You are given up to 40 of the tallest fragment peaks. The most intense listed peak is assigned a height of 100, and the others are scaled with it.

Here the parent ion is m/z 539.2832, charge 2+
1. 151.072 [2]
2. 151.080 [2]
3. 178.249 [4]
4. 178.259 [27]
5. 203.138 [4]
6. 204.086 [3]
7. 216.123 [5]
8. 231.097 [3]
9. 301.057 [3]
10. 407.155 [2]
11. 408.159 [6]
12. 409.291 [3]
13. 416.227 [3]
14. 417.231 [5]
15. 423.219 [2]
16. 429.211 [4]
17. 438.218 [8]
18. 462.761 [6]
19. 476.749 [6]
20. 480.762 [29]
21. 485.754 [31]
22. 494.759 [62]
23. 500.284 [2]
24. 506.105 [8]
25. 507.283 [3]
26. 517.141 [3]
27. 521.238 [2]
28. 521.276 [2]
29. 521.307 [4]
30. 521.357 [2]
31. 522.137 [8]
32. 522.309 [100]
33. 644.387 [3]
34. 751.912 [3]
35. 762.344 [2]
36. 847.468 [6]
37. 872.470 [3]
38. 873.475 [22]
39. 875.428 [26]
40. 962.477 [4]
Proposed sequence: TEIRDM(+15.99)LLA, probability 99%
Mods: oxidation on M6; Chemical formula: C45H80N12O16S; Calculated monoisotopic mass: 1076.5536 Da; Error: -1.6 ppm; Explained intensity: 36%
Fragment ions: 494.759: b8(2+), 485.754: b8-H2O(2+), 875.428: b7, 438.218: b7(2+), 847.468: y7, 203.138: y2, 429.211: b7-H2O(2+), 231.097: b2, 507.283: prec-CH4SO(2+), 762.344: b6, 500.284: b4

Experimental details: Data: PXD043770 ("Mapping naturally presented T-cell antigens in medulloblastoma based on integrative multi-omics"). This one is from Homo sapiens. Which protease was used? None; the peptides were measured undigested. MS2 spectra: CID, acquired on Orbitrap Fusion Lumos.